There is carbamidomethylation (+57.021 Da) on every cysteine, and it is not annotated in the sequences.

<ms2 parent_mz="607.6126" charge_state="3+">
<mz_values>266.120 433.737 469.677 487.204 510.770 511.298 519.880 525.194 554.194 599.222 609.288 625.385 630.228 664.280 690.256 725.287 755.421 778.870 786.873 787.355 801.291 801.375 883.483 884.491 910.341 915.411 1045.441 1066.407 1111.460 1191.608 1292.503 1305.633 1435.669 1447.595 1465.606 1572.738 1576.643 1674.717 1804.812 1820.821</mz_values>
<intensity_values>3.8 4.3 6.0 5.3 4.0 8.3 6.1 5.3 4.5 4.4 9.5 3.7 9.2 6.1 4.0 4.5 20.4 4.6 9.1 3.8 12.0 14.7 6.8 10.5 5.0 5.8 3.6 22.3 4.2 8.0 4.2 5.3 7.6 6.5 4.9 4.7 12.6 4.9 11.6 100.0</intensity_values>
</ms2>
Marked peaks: 511.30 y4+; 755.42 y6+; 883.48 y7+; 510.77 y8++; 1191.61 y10+; 1435.67 y12+; 1572.74 y13+; 786.87 y13++; 630.23 b5+; 801.29 b7+; 469.68 b8++; 1066.41 b9+; 599.22 b10++; 1447.60 b12+; 1674.72 b14+; 433.74 y7-NH3++; 525.19 b9-NH3++; 1292.50 b11-H2O+; 1820.82 precursor+
Top hit: [-17.0265]-QHHEDGNHQMLHQVK
P(correct): 99%
Mods: cyclisation to pyroglutamate on the N-terminus; Error: -0.7 ppm; Backbone bonds with an ion: 10 of 14; Protein: Beta-mannosidase (Manba, Q8K2I4)

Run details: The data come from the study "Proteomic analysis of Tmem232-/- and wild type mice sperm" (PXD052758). Source organism: Mus musculus. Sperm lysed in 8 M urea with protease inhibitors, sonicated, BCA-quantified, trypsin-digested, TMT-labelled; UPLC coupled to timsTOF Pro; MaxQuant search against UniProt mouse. Sample conditions: material: sperm from caudal epididymis; time: 8 weeks old; multiplexed genotypes: Tmem232 knockout and wild type. The proteins underwent trypsin digestion. The mass spectrometer used for acquisition was timsTOF Pro. Processing: isotope clusters collapsed and converted to charge 1; other peaks left as measured.